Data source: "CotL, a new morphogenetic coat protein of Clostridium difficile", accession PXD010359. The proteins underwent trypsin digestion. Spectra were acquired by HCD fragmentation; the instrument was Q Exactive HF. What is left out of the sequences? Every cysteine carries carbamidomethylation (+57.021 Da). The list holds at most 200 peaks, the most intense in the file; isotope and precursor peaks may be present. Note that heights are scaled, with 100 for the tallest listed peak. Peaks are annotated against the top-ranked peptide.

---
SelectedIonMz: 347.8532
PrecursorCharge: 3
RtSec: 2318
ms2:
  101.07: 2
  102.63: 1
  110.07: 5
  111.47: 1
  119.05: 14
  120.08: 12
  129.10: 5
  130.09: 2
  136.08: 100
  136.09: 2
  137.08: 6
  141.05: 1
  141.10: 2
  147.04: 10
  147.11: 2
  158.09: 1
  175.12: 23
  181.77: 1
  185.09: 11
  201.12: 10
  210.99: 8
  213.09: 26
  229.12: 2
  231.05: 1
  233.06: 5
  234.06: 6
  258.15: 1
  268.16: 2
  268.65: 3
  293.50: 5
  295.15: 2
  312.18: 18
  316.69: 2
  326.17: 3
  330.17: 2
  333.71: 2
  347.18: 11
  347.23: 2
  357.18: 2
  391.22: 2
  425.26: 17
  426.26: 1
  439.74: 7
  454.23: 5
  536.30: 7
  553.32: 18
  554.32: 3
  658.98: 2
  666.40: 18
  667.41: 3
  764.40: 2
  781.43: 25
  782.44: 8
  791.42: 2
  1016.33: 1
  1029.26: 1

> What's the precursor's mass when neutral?
The calculation (m/z − 1.00728) × 3 returns 1040.538 Da.

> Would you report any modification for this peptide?
None to report.

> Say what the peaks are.
Y immonium at 136.08 | int PD at 213.09 | y6 at 781.43 | y1 at 175.12 | y2 at 312.18 | y5 at 666.40 | y4 at 553.32 | y3 at 425.26 | int PD-CO at 185.09 | int DL-CO at 201.12 | y6 13C at 782.44 | y7 2+ at 439.74 | y4-NH3 at 536.30 | Y immonium 13C at 137.08 | y7 3+ at 293.50 | H immonium at 110.07 | int PDLQ at 454.23 | y4 13C at 554.32 | int PDL at 326.17 | y4-NH3 2+ at 268.65 | y5 13C at 667.41 | y6 2+ at 391.22 | y5 2+ at 333.71 | int DLQ at 357.18 | int DL at 229.12 | y2-NH3 at 295.15 | y6-NH3 at 764.40 | Q immonium at 101.07 | y1-NH3 at 158.09

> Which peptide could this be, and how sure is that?
YPDLQIHR (confidence 0.99)